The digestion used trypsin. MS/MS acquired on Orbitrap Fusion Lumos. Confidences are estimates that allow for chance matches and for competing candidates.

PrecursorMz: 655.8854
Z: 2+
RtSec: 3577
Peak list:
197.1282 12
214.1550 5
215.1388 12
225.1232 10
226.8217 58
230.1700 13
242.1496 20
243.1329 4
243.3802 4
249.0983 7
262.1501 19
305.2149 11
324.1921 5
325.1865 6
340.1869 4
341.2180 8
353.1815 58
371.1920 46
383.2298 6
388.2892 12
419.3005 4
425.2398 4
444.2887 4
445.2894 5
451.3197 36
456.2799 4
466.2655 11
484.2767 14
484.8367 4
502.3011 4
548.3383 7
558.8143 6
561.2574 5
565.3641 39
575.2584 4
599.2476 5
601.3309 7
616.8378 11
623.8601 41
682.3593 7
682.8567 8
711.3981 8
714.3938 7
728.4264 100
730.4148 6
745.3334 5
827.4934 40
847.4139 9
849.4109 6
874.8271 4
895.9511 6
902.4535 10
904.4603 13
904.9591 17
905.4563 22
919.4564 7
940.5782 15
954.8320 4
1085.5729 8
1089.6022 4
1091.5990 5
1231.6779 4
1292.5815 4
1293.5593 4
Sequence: ELQLVYNK[+304.2071], 0.99
Error: -0.3 ppm; Bonds covered: 6 of 7; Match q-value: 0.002; Observed mass: 1309.756 Da
Peaks accounted for: y1 (451.3197) | y2 (565.3641) | y3 (728.4264) | y4 (827.4934) | y5 (940.5782) | b2 (243.1329) | b3 (371.1920) | b4 (484.2767) | y2-NH3 (548.3383) | y3-NH3 (711.3981) | b2-H2O (225.1232) | b3-H2O (353.1815) | b4-H2O (466.2655) | a2 (215.1388) | a4 (456.2799) | internal-LQ-CO (214.1550) | internal-LQ (242.1496) | internal-QLV (341.2180) | whole tag (305.2149)